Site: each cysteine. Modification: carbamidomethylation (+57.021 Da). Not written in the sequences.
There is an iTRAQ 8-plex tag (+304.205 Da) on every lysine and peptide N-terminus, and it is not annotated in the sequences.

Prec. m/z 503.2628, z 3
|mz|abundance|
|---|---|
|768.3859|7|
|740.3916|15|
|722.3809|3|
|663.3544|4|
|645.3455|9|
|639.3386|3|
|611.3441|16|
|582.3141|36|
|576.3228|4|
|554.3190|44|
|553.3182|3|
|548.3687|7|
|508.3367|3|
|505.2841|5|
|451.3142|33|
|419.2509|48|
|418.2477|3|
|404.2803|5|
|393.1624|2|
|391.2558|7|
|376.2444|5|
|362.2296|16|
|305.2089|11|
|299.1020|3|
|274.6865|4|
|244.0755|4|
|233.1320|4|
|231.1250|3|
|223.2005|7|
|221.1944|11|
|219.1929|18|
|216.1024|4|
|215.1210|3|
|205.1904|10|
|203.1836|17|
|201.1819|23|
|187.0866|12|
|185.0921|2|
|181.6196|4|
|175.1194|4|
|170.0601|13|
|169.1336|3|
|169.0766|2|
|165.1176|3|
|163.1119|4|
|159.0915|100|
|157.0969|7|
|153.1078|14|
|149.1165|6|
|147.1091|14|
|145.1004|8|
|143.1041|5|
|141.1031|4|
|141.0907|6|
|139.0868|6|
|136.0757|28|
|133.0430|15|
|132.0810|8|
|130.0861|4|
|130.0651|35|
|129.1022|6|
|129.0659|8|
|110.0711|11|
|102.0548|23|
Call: GGYWECK, very strong
Modifications: only the fixed ones; Formula: C54[13C]14H102N16[15N]2O18S; Explained intensity: 53%; Cleavages seen: 6 of 6; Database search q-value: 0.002; Precursor neutral mass: 1506.767 Da; Order taken from the database: none
Peaks accounted for: [(102.05, "imm. E"), (133.04, "imm. C(cam)"), (136.08, "imm. Y"), (159.09, "imm. W"), (305.21, "whole tag"), (362.23, "b1"), (391.26, "a2"), (419.25, "b2"), (451.31, "y1"), (554.32, "a3"), (582.31, "b3"), (611.34, "y2"), (722.38, "y3-H2O"), (740.39, "y3"), (768.39, "b4")]

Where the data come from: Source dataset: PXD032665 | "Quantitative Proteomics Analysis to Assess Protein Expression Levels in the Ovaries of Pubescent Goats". Organism: Capra hircus. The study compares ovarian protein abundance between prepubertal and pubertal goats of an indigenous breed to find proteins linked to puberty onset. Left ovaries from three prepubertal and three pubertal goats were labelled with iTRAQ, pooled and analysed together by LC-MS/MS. Experimental condition: strain: Anhui white goat; material: ovary; itraq mix: prepubertal and pubertal ovaries. Protease: trypsin. Spectra were acquired on Q Exactive HF.